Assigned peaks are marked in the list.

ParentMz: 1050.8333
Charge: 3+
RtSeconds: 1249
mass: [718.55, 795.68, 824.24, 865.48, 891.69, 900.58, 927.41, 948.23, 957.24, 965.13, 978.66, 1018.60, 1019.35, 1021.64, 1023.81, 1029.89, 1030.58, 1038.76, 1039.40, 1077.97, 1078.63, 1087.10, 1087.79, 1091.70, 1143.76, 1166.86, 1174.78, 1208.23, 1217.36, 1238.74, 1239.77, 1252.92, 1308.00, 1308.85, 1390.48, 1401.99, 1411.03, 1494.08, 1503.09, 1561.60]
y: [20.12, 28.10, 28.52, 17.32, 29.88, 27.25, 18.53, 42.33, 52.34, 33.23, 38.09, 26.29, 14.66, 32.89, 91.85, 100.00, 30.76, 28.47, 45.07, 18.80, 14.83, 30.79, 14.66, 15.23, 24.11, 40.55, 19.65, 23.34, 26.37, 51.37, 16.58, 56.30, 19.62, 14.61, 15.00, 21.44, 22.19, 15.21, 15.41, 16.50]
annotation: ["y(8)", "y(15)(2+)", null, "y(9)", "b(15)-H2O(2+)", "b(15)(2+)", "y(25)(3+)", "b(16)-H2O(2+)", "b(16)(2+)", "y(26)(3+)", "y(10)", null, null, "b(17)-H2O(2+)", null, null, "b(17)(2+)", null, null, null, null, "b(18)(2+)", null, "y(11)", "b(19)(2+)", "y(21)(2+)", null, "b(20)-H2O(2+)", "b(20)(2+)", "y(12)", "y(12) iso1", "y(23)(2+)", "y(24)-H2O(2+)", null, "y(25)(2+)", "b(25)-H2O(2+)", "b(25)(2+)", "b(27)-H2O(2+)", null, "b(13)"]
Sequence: EELFQGDAFH[+57.0215]QSDTHIFIIM[+15.9949]GASGDLAK
Estimated confidence: very weak, 15%
Alternatives: EELFQGDAFHQSDTH[+57.0215]IFIIM[+15.9949]GASGDLAK (very weak, 10%); EELFQGDAFHQSD[+57.0215]THIFIIM[+15.9949]GASGDLAK (very weak, 10%)
Too few site-determining ions to place the modification firmly.

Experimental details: The sample under study is from Homo sapiens. Sample conditions: strain: HEK293T; material: Flag-immunopurified G6PD from cells; genotype: G6PD site-specific acetyl-lysine K432; extract: in-gel trypsin digest of G6PD band. Protease: trypsin. Fragmentation: CID; instrument: LTQ Orbitrap. MS2 resolution: low (0.5 m/z tolerance).